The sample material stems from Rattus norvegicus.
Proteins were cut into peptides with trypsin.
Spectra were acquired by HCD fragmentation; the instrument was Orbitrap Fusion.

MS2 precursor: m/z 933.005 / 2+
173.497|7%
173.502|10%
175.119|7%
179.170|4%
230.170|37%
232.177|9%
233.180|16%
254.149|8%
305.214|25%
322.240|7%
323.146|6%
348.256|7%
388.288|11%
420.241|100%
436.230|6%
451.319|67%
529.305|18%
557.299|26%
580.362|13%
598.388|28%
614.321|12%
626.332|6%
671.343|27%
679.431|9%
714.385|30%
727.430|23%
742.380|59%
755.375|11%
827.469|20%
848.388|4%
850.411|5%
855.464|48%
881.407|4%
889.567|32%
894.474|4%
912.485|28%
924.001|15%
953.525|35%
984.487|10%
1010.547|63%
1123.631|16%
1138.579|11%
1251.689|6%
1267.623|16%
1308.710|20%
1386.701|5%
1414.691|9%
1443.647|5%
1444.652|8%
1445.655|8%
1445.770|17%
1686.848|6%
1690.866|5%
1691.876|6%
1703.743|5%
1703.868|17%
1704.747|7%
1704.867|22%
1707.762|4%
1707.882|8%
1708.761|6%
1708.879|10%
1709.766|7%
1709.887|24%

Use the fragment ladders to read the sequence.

For precursor m/z 933.005 and charge 2+: neutral mass 1863.995 Da.

Reading the y ions from the C-terminus, with water plus a proton (19.018) as the start:
y1 451.319: +432.301 = K(+304.21)
y2 598.388: +147.069 = F
y3 727.430: +129.042 = E
y5 953.525: +226.095 = a gap that fits E + P (order open)
y6 1010.547: +57.022 = G
y7 1123.631: +113.084 = L/I
y ion 1251.689: +128.058 = a gap that fits Q, or A + G (order open)
y ion 1308.710: +57.021 = G
y ion 1445.770: +137.060 = H
Gap from the last y ion to MH+: 419.23 = D with the terminal +304.21

b fragments, read from the N-terminus, starting with one proton (1.007):
b1 420.241: +419.234 = D with the terminal +304.21
b2 557.299: +137.058 = H
b3 614.321: +57.022 = G
b4 671.343: +57.022 = G
b5 742.380: +71.037 = A
b6 855.464: +113.084 = L/I
b7 912.485: +57.021 = G
b9 1138.579: +226.094 = a gap that fits E + P (order open)
b10 1267.623: +129.044 = E
b11 1414.691: +147.068 = F
MH+ minus water minus the last b ion: 432.30 = K(+304.21)

The steps fix (tmtpro)-DHGGALG[226.094 Da]EFK(tmtpro), where a mass stands for residues that they leave open. Leu and Ile weigh the same, so both are written L.

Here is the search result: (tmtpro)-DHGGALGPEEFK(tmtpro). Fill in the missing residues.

Gap 226.094 -> PE (226.095)
Whole peptide: calculated 1863.998 Da, measured 1863.995.

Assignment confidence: confident
Ion assignments:
420.241 b1+
451.319 y1+
1010.547 y6+
742.380 b5+
855.464 b6+
953.525 y5+
714.385 y11-H2O++
912.485 b7+
598.388 y2+
671.343 b4+
557.299 b2+
305.214 intact tag
727.430 y3+
1308.710 y10+
827.469 a6+
529.305 a2+
1445.770 y11+
1267.623 b10+
1123.631 y7+
924.001 p-H2O++
614.321 b3+
1138.579 b9+
1414.691 b11+
1251.689 y9+
323.146 HGGA internal
1386.701 a11+
894.474 b7-H2O+